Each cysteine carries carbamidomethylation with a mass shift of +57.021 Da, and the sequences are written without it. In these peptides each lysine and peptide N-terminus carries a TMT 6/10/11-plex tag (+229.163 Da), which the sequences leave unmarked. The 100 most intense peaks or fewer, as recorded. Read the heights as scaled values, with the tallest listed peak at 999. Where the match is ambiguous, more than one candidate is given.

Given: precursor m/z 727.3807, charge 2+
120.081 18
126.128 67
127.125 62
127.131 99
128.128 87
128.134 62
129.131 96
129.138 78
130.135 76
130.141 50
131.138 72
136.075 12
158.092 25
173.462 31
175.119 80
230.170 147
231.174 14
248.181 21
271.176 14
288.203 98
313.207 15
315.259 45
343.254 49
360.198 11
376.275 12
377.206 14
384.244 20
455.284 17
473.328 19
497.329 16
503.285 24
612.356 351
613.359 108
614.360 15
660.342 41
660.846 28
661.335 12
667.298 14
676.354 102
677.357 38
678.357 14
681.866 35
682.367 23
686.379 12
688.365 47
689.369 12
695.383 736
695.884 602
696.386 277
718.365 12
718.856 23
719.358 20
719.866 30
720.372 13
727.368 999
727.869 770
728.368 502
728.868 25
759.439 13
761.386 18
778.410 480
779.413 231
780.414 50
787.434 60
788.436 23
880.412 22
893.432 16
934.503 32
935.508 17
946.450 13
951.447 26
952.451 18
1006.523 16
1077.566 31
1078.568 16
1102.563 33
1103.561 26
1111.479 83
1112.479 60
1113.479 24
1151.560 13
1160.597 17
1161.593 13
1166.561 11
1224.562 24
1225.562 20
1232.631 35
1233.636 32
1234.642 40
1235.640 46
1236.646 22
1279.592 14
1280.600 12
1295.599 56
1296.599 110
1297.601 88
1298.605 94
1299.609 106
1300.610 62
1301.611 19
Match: M[+15.9949]ALDPYTELR [high]
Formula: C61[13C]4H105N14[15N]O20S
Mass error: -1.2 ppm
Share of listed intensity explained: 52%
Cleavages seen: 6 of 9
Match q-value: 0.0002
Taxon: Homo sapiens
Precursor neutral mass: 1452.747 Da
Stretches of unproven order: P5-E8
Fragment assignments:
- p-CH4SO++, 695.383
- p-CH4SO++ iso1, 695.884
- y6, 778.410
- b4-CH4SO, 612.356
- p-CH4SO++ iso2, 696.386
- y6 iso1, 779.413
- cleaved tag, 230.170
- b4-CH4SO iso1, 613.359
- b4, 676.354
- reporter ion, 127.131
- y2, 288.203
- reporter ion, 129.131
- reporter ion, 128.128
- y1, 175.119
- reporter ion, 129.138
- reporter ion, 130.135
- reporter ion, 131.138
- reporter ion, 126.128
- reporter ion, 127.125
- reporter ion, 128.134
- reporter ion, 130.141
- y6 iso2, 780.414
- b4 iso1, 677.357
- b8-CH4SO, 1102.563
- y9, 1077.566
- b8-CH4SO iso1, 1103.561
- y1-NH3, 158.092
- b2-CH4SO, 384.244
- y6-NH3, 761.386
- y9 iso1, 1078.568
- b3-CH4SO, 497.329
- y7, 893.432
- y8, 1006.523
- b4-CH4SO iso2, 614.360
- b1, 377.206
- y2-NH3, 271.176
- b4 iso2, 678.357
- cleaved tag iso1, 231.174
- immonium Y, 136.075
- b8, 1166.561
Likely also present: ICANVFCGAGR (2+, m/z 727.36): y4 360.198, b2 503.285, y6 667.298, b4 688.365, b5 787.434, y8 880.412, b6 934.503, y9 951.447, y10 1111.479, b8 1151.560

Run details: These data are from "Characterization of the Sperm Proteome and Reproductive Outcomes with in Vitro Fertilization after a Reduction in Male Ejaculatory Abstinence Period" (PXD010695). Sample from Homo sapiens. The sample: material: sperm from semen; clinical group: normal. Proteolysis was carried out with trypsin. Spectra from Orbitrap Fusion, fragmentation method HCD.